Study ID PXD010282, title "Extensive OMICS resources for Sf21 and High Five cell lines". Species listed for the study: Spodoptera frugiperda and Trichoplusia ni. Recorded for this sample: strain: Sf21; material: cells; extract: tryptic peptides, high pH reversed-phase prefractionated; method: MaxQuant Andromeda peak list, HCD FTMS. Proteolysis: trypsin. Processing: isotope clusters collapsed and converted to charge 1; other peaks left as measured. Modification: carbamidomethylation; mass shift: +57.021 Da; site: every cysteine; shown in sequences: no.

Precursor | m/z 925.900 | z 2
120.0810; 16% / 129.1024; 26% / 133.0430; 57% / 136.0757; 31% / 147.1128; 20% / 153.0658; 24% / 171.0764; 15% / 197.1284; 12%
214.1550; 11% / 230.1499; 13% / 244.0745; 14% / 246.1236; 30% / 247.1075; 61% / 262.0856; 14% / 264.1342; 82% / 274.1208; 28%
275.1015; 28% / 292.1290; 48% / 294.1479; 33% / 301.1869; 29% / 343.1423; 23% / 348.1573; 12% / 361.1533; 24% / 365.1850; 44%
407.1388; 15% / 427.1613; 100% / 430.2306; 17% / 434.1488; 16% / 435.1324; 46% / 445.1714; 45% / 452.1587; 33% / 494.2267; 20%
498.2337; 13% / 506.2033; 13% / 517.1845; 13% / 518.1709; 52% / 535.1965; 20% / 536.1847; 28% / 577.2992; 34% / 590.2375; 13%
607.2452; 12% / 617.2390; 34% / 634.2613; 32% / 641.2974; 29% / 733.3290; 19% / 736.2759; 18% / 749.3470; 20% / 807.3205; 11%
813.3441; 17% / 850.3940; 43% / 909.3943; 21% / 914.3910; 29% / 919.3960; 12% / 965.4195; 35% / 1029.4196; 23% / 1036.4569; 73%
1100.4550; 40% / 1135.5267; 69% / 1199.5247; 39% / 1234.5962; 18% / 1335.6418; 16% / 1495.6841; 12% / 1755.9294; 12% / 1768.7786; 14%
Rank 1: QYCTVVADTGDFEAM[+15.9949]K
Confidence in the match: high
Intensity explained: 70%; Cleavages seen: 12 of 15
Peak labels: 147.11 = y1, 294.15 = y2, 365.19 = y3, 494.23 = y4, 641.30 = y5, 813.34 = y7, 914.39 = y8, 1029.42 = y9, 1100.46 = y10, 1199.52 = y11, 292.13 = b2, 452.16 = b3, 129.10 = y1-H2O, 230.15 = y2-CH4SO, 301.19 = y3-CH4SO, 348.16 = y3-NH3, 430.23 = y4-CH4SO, 577.30 = y5-CH4SO, 749.35 = y7-CH4SO, 850.39 = y8-CH4SO, 965.42 = y9-CH4SO, 506.20 = y9-H2O++, 1036.46 = y10-CH4SO, 1135.53 = y11-CH4SO, 1234.60 = y12-CH4SO, 1335.64 = y13-CH4SO, 274.12 = b2-H2O, 275.10 = b2-NH3, 434.15 = b3-H2O, 435.13 = b3-NH3, 535.20 = b4-H2O, 536.18 = b4-NH3, 634.26 = b5-H2O, 733.33 = b6-H2O, 919.40 = b8-H2O, 264.13 = a2, 244.07 = internal CT-H2O, 262.09 = internal CT, 343.14 = internal CTV-H2O, 361.15 = internal CTV, 120.08 = imm(F), 133.04 = imm(C(cam)), 136.08 = imm(Y)